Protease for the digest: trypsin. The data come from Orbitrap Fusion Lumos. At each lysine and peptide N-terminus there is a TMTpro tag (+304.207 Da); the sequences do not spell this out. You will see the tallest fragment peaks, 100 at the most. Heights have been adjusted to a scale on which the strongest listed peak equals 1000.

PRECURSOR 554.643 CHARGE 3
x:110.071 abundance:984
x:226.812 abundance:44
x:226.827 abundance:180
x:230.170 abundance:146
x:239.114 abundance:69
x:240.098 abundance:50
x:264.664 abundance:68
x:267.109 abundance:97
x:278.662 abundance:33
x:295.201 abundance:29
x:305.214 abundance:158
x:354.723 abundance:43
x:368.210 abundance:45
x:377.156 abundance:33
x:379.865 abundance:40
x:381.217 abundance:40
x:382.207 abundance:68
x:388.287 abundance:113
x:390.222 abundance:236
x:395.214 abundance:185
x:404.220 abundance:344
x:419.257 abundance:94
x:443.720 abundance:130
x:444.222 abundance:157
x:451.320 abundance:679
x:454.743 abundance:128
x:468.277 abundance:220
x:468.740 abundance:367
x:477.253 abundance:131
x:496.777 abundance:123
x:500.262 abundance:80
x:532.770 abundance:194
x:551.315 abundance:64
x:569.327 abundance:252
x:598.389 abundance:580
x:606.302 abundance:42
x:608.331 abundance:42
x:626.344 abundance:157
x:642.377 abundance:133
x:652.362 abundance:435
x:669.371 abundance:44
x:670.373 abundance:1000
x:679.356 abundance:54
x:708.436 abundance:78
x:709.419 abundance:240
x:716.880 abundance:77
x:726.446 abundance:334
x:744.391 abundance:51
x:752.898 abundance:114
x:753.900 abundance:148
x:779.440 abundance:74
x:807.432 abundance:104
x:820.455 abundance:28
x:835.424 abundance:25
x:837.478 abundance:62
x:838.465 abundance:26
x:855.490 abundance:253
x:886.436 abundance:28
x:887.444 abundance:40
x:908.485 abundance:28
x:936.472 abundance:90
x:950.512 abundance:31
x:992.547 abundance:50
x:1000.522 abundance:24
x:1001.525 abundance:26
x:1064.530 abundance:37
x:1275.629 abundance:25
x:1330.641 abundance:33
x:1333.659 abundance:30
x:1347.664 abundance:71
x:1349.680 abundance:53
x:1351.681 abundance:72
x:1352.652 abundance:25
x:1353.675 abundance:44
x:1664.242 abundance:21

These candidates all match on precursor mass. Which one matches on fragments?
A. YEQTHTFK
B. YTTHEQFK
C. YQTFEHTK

B
A count of matched b and y ions gives 6 for A, 16 for B and 3 for C.

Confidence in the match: very strong
Peak annotations:
ion	m/z
H immonium	110.07
internal-TH	239.11
internal-HE	267.11
cleaved tag	305.21
b4-H2O++	395.21
b4++	404.22
y1+	451.32
b1+	468.28
b5++	468.74
y5++	496.78
b6++	532.77
b2-H2O+	551.32
b2+	569.33
y2+	598.39
b7++	606.30
a3+	642.38
b3-H2O+	652.36
b3+	670.37
y3-H2O+	708.44
y3-NH3+	709.42
y3+	726.45
a4+	779.44
b4+	807.43
y4-H2O+	837.48
y4-NH3+	838.47
y4+	855.49
a5+	908.49
b5+	936.47
y5+	992.55
b6+	1064.53